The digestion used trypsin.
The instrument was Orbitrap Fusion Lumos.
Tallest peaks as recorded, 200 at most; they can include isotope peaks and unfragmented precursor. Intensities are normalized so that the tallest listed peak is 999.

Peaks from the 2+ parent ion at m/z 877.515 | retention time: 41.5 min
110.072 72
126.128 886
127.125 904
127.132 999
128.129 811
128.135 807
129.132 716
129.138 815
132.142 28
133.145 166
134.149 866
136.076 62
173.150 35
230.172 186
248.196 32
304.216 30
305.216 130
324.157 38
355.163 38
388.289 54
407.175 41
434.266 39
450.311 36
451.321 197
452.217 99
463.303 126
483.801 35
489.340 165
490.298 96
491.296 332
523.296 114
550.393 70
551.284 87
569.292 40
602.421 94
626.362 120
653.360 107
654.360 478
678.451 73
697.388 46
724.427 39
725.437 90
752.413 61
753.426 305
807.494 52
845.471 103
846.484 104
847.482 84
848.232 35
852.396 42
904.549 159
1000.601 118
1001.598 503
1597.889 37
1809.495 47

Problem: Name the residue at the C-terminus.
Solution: That is lysine (K).

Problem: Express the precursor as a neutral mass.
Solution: By the relation M = (m/z − 1.00728) × 2, M is 1753.015 Da.

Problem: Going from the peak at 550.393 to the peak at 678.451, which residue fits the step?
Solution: Between the peaks lies a gap of 128.058, matching glutamine (Q), for which the residue mass is 128.059.

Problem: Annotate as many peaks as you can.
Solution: 127.132 tag reporter, 127.125 tag reporter, 126.128 tag reporter, 134.149 tag reporter, 129.138 tag reporter, 128.129 tag reporter, 128.135 tag reporter, 129.132 tag reporter, 1001.598 y_6, 654.360 b_2, 491.296 b_1, 753.426 b_3, 451.321 y_1, 133.145 tag reporter, 904.549 y_5, 305.216 tag ion, 463.303 a_1, 626.362 a_2, 452.217 int PPEQ, 725.437 a_3, 551.284 int PPEQV, 678.451 y_3, 550.393 y_2, 136.076 immonium Y, 807.494 y_4, 355.163 int PEQ, 324.157 int PPE, 132.142 tag reporter

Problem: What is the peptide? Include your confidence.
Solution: (+304.21)-WYVPPEQVK(+304.21) (99%)

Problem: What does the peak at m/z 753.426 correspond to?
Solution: The peak at m/z 753.426 comes from b_3, that is, the first 3 residues (WYV), charge 1+.

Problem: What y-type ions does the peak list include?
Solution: y1, y2, y3, y4, y5 and y6.

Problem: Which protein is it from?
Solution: Arf-GAP domain and FG repeat-containing protein 2 (Agfg2, Q80WC7), residues 144 to 152.

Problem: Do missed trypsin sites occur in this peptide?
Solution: No.